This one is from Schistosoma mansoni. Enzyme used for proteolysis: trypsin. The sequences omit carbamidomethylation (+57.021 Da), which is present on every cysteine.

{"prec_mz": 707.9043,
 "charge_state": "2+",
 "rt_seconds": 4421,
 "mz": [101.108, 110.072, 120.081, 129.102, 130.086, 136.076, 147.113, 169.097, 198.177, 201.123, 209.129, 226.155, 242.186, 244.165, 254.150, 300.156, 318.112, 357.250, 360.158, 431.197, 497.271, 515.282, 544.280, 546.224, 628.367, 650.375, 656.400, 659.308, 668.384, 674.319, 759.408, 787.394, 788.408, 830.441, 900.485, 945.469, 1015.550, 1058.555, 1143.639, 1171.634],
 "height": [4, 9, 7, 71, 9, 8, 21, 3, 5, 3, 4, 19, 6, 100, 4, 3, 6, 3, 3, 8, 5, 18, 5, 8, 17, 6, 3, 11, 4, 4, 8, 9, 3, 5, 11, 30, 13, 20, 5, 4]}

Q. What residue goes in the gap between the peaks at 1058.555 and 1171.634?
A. The match is leucine or isoleucine (L/I): gap 113.079, residue mass 113.084.

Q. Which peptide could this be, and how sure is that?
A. ASLKDIMADLIPK, probability 99%

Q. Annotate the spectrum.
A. y2 244.165, y1-H2O 129.102, b9 945.469, y1 147.113, b10 1058.555, y2-H2O 226.155, b5 515.282, b6 628.367, y9 1015.550, y1-NH3 130.086, int DIMA 431.197, b7 759.408, int LK 242.186, int MAD 318.112, b8 830.441, y10 1143.639, b5-H2O 497.271, immonium K 101.108, b3-H2O 254.150, b11 1171.634, y3 357.250, int SL 201.123, int DIM 360.158, y6 656.400, int ADL 300.156

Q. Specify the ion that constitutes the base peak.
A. mz=244.165; ion=y2; description=the last 2 residues (PK), charge 1+